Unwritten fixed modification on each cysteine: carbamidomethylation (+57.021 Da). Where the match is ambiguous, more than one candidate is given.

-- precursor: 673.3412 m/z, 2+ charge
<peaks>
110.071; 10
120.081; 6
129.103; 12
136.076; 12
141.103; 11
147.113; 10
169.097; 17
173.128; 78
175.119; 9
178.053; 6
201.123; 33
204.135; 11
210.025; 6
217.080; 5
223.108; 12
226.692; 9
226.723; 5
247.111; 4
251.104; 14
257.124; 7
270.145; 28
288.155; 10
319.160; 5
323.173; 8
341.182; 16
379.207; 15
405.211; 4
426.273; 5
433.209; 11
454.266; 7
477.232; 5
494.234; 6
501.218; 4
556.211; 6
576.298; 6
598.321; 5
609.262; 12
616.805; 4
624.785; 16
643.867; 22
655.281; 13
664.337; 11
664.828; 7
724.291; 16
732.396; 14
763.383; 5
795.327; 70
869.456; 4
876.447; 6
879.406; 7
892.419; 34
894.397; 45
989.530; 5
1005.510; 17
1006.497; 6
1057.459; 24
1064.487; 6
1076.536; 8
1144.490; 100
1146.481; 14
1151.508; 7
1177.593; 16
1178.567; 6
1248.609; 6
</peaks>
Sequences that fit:
#1 PATALCGVVSADGK	0.99
Modifications: only the fixed ones | Error: -2.2 ppm | Matched intensity: 27% | Bond coverage: 10 of 13 | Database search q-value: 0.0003 | From protein: Sister chromatid cohesion protein PDS5 homolog A (PDS5A, Q29RF7) | Position in protein: 9-22 | Measured neutral mass: 1344.668 Da
Ion assignments: 892.419 y9, 270.145 b3, 1005.510 y10, 169.097 b2, 341.182 b4, 1177.593 y12, 732.396 y8, 129.103 y1-H2O, 141.103 a2, 204.135 y2, 664.337 p-H2O²⁺, 147.113 y1, 1076.536 y11, 323.173 b4-H2O, 454.266 b5, 664.828 p-NH3²⁺, 576.298 y6, 477.232 y5, 319.160 y3, 426.273 a5, 869.456 b9

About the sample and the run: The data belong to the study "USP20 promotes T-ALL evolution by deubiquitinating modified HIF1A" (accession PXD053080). Organism(s): Homo sapiens. The sample: material: cell lysate immunoprecipitate; genotype: USP20-Flag overexpression; treatment: anti-Flag (USP20-Flag) pull-down. The digesting enzyme was trypsin. For these measurements the instrument was Orbitrap Exploris 480. Fragment m/z values are singly charged equivalents where a charge could be assigned, and as recorded otherwise.